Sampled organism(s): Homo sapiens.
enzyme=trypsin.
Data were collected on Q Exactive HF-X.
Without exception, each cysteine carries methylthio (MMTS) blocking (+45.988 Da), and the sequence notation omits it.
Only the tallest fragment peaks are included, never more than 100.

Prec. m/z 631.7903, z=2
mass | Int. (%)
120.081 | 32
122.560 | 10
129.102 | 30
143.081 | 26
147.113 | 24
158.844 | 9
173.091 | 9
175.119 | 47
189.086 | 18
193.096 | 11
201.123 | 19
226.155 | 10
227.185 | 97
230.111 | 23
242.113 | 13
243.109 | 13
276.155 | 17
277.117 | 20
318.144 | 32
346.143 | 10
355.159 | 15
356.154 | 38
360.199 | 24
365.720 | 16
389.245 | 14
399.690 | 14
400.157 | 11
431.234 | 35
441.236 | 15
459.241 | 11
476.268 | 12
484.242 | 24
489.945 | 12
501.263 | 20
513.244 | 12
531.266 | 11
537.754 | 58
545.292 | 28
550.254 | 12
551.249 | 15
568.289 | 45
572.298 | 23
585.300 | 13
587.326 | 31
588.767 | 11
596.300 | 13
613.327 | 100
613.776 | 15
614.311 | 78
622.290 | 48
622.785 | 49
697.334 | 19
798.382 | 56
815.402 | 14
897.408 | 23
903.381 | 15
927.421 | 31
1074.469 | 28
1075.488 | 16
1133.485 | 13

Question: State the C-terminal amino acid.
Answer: Arginine, i.e. R.

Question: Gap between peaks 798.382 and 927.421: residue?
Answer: The spacing comes out at 129.039. That corresponds to glutamate (E), residue mass 129.043.

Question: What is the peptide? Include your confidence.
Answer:
* STFETEHAGQR (confidence 99%)

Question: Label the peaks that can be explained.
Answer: y1 = 175.119 | y3 = 360.199 | y4 = 431.234 | y5 = 568.289 | y6 = 697.334 | y7 = 798.382 | y7++ = 399.690 | y8 = 927.421 | y9++ = 537.754 | b2 = 189.086 | b8 = 903.381 | b3-H2O = 318.144 | precursor-H2O++ = 622.785 | imm F = 120.081